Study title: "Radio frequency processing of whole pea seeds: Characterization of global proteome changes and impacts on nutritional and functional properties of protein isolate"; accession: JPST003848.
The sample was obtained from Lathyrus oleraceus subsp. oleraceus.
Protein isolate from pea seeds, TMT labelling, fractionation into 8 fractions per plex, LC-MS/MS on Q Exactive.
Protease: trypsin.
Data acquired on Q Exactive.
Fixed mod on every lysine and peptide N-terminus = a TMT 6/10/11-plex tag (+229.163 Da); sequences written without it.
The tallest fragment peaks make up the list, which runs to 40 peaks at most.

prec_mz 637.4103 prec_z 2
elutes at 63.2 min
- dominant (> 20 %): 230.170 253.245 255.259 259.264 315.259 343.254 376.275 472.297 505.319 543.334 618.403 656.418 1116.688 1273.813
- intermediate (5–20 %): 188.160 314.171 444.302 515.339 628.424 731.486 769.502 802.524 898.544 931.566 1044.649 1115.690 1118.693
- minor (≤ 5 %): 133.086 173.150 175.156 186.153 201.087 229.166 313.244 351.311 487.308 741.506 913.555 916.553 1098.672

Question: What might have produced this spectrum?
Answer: IEALLEK
Confidence: 99%
Other candidates: none

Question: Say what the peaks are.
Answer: 230.170 [tag ion]; 314.171 [internal EAL]; 315.259 [a1]; 343.254 [b1]; 376.275 [y1]; 444.302 [a2]; 472.297 [b2]; 487.308 [y2-H2O]; 505.319 [y2]; 515.339 [a3]; 543.334 [b3]; 618.403 [y3]; 628.424 [a4]; 656.418 [b4]; 731.486 [y4]; 741.506 [a5]; 769.502 [b5]; 802.524 [y5]; 898.544 [b6]; 913.555 [y6-H2O]; 931.566 [y6]; 1273.813 [precursor]

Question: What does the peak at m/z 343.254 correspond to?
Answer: m/z 343.254, ion b1, the first residue (I), charge 1+.